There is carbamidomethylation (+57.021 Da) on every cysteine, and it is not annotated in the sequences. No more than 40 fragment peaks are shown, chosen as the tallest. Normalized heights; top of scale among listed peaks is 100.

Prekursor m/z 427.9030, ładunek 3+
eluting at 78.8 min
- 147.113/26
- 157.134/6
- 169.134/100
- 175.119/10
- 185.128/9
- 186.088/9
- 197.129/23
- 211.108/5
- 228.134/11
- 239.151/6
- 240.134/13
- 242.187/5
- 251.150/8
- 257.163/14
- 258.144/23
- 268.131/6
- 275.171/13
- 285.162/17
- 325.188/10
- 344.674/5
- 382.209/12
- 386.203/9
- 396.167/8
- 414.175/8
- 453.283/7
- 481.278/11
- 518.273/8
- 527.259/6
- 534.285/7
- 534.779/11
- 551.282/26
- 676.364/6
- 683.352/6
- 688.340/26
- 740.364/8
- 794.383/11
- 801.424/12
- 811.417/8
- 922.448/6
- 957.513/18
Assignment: PVQGVIHFEQK [99%]
Formula: C59H92N16O16
Share of listed intensity explained: 76%
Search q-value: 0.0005
Measured neutral mass: 1280.687 Da
Termini: one end was not made by the enzyme
Stretches of unproven order: P1-V2, F8-E9
Peak annotations: 169.134 [a2], 551.282 [y4], 688.340 [y5], 147.113 [y1], 197.129 [b2], 258.144 [y2-NH3], 957.513 [y8], 257.163 [y2-H2O], 275.171 [y2], 801.424 [y6], 382.209 [b4], 481.278 [b5], 534.779 [y9-NH3++], 228.134 [internal-VQ], 325.188 [b3], 386.203 [y3-H2O], 186.088 [internal-QG], 396.167 [internal-HFE-H2O], 251.150 [internal-IH], 414.175 [internal-HFE], 453.283 [a5], 534.285 [y9-H2O++], 527.259 [internal-IHFE], 344.674 [y5++]

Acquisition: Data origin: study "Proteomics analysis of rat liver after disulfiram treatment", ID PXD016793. Organism: Rattus norvegicus. Sample conditions: strain: Sprague-Dawley; material: liver; treatment: disulfiram; dose: 100 mg/kg body weight; medium: standard diet; time: 12 weeks. The protease here was trypsin. The mass spectrometer used was Q Exactive, with HCD as the fragmentation method.